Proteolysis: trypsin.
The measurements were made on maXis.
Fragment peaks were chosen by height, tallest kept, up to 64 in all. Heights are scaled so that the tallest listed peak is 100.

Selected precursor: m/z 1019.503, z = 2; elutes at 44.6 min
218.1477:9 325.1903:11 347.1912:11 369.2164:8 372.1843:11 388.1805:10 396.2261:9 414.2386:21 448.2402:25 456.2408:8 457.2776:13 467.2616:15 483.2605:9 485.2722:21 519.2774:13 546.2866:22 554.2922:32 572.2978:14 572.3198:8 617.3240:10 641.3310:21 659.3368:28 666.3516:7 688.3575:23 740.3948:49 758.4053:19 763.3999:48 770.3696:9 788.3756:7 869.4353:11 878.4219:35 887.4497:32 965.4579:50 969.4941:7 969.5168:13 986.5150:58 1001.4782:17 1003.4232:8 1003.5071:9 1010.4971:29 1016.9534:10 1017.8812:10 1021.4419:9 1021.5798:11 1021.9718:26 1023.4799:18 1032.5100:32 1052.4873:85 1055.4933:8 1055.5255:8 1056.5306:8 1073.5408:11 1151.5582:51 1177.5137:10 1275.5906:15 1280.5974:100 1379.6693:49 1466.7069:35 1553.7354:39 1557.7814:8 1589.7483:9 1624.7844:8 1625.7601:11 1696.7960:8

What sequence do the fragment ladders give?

The precursor's neutral mass is 2036.991 Da, given m/z 1019.503 and charge 2+.

y-ion series, C-terminus onward, starting at 19.018 (water plus a proton):
y2 218.1477: +199.1299 = a gap that may be A + K (this step gives no order)
y3 347.1912: +129.0435 = E
y4 448.2402: +101.0490 = T
y5 519.2774: +71.0372 = A
y6 666.3516: +147.0742 = F
y7 763.3999: +97.0483 = P
y8 878.4219: +115.0220 = D
y9 965.4579: +87.0360 = S
y10 1052.4873: +87.0294 = S
y11 1151.5582: +99.0709 = V
y12 1280.5974: +129.0392 = E
y13 1379.6693: +99.0719 = V
y14 1466.7069: +87.0376 = S
y15 1553.7354: +87.0285 = S
y16 1624.7844: +71.0490 = A
MH+ exceeds the last y ion by 413.21, corresponding to residues left unassigned

We read the b series from the N-terminus, starting from a proton (1.007):
b? 414.2386: +413.2313 = residues left unassigned
b? 485.2722: +71.0336 = A
b? 572.2978: +87.0256 = S
b? 659.3368: +87.0390 = S
b? 758.4053: +99.0685 = V
b? 887.4497: +129.0444 = E
b? 986.5150: +99.0653 = V
b? 1073.5408: +87.0258 = S
b? 1275.5906: +202.0498 = a gap that may be D + S (this step gives no order)

Combined: <413.2313>ASSVEVSSDPFATE<199.1299>. These steps give only the mass of each gap.

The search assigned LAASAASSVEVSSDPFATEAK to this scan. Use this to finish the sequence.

413.2313 Da is LAASA, whose residues add up to 413.227.
199.1299 Da is AK, whose residues add up to 199.132.
The peptide's calculated mass is 2036.990 Da.

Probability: 0.99
Peak labels:
* 218.1477 = y2
* 325.1903 = b4-H2O
* 347.1912 = y3
* 396.2261 = b5-H2O
* 414.2386 = b5
* 448.2402 = y4
* 457.2776 = a6
* 467.2616 = b6-H2O
* 485.2722 = b6
* 519.2774 = y5
* 554.2922 = b7-H2O
* 572.2978 = b7
* 641.3310 = b8-H2O
* 659.3368 = b8
* 666.3516 = y6
* 740.3948 = b9-H2O
* 758.4053 = b9
* 763.3999 = y7
* 869.4353 = b10-H2O
* 878.4219 = y8
* 887.4497 = b10
* 965.4579 = y9
* 986.5150 = b11
* 1010.4971 = p-H2O++
* 1052.4873 = y10
* 1055.5255 = b12-H2O
* 1056.5306 = b12-H2O M+1
* 1073.5408 = b12
* 1151.5582 = y11
* 1275.5906 = b14
* 1280.5974 = y12
* 1379.6693 = y13
* 1466.7069 = y14
* 1553.7354 = y15
* 1624.7844 = y16